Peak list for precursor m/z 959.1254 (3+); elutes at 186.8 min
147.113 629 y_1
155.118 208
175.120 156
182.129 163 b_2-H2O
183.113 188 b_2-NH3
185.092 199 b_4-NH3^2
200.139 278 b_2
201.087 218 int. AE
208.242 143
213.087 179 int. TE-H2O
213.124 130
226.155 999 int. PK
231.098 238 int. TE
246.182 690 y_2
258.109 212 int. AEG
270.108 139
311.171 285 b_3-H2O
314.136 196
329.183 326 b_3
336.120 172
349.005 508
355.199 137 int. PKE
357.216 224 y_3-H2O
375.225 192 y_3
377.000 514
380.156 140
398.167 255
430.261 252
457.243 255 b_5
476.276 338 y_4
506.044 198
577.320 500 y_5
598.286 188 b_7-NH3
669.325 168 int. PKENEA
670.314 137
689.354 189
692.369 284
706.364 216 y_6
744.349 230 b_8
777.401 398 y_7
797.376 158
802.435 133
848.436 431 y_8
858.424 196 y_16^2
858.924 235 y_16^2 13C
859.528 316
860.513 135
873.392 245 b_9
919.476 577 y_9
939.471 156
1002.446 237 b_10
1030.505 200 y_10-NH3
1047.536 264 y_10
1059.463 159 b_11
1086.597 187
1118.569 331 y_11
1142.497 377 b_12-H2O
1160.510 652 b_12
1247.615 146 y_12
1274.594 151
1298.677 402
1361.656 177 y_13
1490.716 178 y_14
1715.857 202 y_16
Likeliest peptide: KAEGAGTEEEGTPKENEAQAAAETTEVK [99%]
PTMs: none
Chemical formula: C117H191N33O51
Explained intensity: 70%
Organism: Felis catus
Observed mass: 2874.354 Da
Stretches of unproven order: K1-A2, G4-A5, G6-E8, P13-K14

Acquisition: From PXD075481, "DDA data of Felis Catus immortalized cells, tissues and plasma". Species of origin: Felis catus. Conditions of this sample: material: brain tissue; health: healthy. The protein sample was treated with trypsin for digestion. Note that the data were acquired on Q Exactive HF with HCD fragmentation.